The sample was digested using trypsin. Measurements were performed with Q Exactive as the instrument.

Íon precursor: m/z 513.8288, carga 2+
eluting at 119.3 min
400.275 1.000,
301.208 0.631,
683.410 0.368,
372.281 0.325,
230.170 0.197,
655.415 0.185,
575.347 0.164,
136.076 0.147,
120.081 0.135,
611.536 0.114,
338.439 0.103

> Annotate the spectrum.
b1 (301.208), b2 (400.275), b4 (683.410), a2 (372.281), a4 (655.415), whole tag (230.170)

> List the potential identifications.
1) [+229.1629]-AVPWVIL (confidence 90%)

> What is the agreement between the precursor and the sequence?
A theoretical m/z of 513.8311 puts the error at -4.5 ppm.

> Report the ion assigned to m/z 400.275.
The signal at m/z 400.275 corresponds to b2, namely the first 2 residues (AV), charge 1+.

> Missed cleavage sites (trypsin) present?
None.